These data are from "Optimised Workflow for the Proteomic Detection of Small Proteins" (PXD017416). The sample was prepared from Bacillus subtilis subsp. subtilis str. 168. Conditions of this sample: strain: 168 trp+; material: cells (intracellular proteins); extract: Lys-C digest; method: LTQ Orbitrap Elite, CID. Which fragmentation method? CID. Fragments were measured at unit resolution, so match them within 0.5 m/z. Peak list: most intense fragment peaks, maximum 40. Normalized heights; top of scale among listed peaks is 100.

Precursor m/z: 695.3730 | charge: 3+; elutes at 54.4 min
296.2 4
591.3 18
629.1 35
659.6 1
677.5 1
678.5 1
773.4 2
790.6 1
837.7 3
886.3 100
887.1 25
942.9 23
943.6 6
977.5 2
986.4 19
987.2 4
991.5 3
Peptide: ISLPENLVAELDGVAMREK, 0.90
Monoisotopic mass: 2083.0983 Da
Matched intensity: 82%
Protein: Antitoxin EndoAI (ndoAI, P96621)
Matched peaks: b3-H2O = 296.2 | y16+++ = 591.3 | y17+++ = 629.1 | y15++ = 837.7 | y16++ = 886.3 | y17++ = 942.9 | y18++ = 986.4